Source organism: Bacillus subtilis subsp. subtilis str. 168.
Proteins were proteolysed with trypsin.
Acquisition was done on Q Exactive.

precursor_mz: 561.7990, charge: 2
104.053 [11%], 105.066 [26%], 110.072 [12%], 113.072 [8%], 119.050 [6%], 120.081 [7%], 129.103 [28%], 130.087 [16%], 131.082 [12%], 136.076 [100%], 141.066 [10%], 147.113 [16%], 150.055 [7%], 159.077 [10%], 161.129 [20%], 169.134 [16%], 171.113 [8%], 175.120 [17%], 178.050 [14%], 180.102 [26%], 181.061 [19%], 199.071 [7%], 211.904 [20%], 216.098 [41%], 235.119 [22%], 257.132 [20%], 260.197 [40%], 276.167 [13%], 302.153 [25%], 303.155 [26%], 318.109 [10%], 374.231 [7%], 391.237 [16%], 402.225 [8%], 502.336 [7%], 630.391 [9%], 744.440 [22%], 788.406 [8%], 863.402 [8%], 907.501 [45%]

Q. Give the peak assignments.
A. y(1) (175.120), y(2) (276.167), y(4) (502.336), y(5) (630.391), y(6) (744.440), y(7) (907.501), b(2) (216.098), b(2)-NH3 (199.071), immonium Y (136.076)

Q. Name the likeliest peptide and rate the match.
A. SQYNQLITR
Match probability: 99%

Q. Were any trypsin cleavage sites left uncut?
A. No.

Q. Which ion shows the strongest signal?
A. At m/z 136.076 the ion is immonium Y, which denotes the immonium ion of tyrosine.

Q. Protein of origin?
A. GMP synthase [glutamine-hydrolyzing] (guaA, P29727), residues 16 to 24.